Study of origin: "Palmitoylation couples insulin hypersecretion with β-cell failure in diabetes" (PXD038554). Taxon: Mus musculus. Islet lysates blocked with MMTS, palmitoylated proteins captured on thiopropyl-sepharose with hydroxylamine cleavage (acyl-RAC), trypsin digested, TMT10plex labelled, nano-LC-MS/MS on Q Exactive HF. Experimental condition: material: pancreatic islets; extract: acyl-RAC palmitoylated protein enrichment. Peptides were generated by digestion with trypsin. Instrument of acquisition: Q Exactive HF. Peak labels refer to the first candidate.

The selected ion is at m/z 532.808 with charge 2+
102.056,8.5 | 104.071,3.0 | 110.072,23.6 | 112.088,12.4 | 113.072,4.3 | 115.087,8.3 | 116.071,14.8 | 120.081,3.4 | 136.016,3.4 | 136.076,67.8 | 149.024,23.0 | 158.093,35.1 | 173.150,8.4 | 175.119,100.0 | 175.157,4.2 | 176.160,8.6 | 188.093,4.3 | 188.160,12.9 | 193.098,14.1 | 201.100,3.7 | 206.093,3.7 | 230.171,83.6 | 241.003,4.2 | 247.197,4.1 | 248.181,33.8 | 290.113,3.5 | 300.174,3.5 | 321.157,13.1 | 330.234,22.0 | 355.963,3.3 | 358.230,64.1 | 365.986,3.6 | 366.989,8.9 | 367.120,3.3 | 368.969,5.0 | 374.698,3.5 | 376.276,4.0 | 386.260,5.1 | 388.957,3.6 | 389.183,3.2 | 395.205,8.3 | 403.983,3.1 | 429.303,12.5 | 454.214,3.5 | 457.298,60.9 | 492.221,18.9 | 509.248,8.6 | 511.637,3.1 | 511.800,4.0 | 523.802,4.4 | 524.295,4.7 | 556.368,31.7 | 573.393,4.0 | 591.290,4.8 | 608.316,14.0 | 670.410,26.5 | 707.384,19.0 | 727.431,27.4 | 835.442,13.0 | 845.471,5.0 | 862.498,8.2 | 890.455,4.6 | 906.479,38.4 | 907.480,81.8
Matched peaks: 175.119 = y1 +R | 395.205 = y3 +GY | 509.248 = y4 +N | 608.316 = y5 +V | 707.384 = y6 +V | 358.230 = b1 +[TMT6plex]-Q | 457.298 = b2 +V | 556.368 = b3 +V | 670.410 = b4 +N | 727.431 = b5 +G | 158.093 = y1-NH3 | 321.157 = y2-NH3 | 492.221 = y4-NH3 | 591.290 = y5-NH3 | 330.234 = a1 | 429.303 = a2 | 523.802 = p-H2O++ | 524.295 = p-NH3++ | 112.088 = imm(R-NH3) | 136.076 = imm(Y) | 230.171 = whole tag
Match: [TMT6plex]-QVVNGYR
Confidence: 0.99
Competing matches: none found
Calculated mass: 1063.5977 Da; Backbone bonds with an ion: 6 of 6; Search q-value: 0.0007; Protein match: Procathepsin L (Ctsl, P06797); Measured neutral mass: 1063.601 Da